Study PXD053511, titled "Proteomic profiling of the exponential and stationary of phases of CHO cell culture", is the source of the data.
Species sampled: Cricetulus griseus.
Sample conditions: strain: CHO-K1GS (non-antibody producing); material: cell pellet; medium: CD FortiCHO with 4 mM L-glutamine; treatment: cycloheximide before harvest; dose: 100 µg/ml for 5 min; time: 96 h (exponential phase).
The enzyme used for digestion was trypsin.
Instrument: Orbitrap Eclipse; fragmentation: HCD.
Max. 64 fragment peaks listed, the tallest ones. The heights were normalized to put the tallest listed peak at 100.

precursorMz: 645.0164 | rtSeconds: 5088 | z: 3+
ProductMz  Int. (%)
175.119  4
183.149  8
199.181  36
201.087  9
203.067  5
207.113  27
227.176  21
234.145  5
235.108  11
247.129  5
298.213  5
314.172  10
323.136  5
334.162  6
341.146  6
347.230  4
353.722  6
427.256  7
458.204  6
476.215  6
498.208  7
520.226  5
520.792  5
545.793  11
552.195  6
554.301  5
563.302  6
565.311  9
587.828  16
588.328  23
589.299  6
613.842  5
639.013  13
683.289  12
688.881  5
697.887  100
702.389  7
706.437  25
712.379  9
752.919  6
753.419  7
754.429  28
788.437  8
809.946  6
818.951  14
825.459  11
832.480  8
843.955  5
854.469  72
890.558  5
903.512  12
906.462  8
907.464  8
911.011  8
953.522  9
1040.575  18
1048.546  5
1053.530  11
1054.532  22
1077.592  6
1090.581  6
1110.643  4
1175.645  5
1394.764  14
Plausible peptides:
1. QTQATTLVHQIFGGYLR (confidence 0.90)
PTMs: none
Formula: C87H137N25O25
Theoretical neutral mass: 1932.0217 Da
Error: +2.9 ppm
Matched intensity: 15%
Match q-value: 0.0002
Species: Cricetulus griseus
Precursor neutral mass: 1932.027 Da
Stretches of unproven order: Q1-Q3, T6-V8, G13-L16
Fragment ions:
  639.013 prec-H2O+++
  825.459 y7
  545.793 y9++
  712.379 y6
  953.522 y8
  565.311 y5
  788.437 y14++
  702.389 y12++
  753.419 y13++ isotope
  752.919 y13++
  341.146 b3-NH3
  1090.581 y9
  843.955 y15-NH3++
  175.119 y1
Likely interfering peptide: LLAELPASVHALTGVDLSK (3+), giving b2 227.176, y2 234.145, b3 298.213, y3 347.230, b4 427.256, y8 832.480, y9 903.512, y10 1040.575, y14 1394.764